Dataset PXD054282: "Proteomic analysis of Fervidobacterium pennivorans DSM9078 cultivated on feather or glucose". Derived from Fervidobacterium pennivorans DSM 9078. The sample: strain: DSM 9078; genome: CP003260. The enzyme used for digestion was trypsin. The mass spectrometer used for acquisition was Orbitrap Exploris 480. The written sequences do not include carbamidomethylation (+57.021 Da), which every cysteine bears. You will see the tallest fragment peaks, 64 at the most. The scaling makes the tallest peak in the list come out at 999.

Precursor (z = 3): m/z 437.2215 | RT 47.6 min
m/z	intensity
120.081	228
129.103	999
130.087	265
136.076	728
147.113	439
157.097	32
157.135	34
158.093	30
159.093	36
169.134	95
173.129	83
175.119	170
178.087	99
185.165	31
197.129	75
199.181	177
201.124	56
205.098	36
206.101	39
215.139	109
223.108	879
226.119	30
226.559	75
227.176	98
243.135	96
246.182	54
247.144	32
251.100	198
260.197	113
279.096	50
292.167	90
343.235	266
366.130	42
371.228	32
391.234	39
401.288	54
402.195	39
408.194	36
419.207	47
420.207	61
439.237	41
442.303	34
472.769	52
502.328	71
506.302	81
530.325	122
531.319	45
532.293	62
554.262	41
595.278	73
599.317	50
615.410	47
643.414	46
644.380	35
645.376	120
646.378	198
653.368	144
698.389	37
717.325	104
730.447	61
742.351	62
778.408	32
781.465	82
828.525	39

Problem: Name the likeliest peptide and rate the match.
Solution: SYDYKFYPVK, secure

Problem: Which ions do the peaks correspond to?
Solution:
* 120.08 = Imm-F
* 129.10 = y(1)-H2O
* 130.09 = y(1)-NH3
* 136.08 = Imm-Y
* 147.11 = y(1)
* 169.13 = PV-CO internal
* 197.13 = PV internal
* 223.11 = a(2)
* 246.18 = y(2)
* 251.10 = b(2)
* 279.10 = YD internal
* 292.17 = YK internal
* 343.24 = y(3)
* 366.13 = b(3)
* 391.23 = y(6)++
* 408.19 = FYP internal
* 439.24 = YKF internal
* 472.77 = y(7)++
* 506.30 = y(4)
* 554.26 = DYKF internal
* 653.37 = y(5)
* 781.47 = y(6)

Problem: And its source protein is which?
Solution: ABC-type dipeptide/oligopeptide/nickel transport system, permease component (Ferpe_1839, H9UEE7), residues 290 to 299.

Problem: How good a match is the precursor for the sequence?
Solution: From the calculated m/z, 437.2203, an error of +2.8 ppm follows.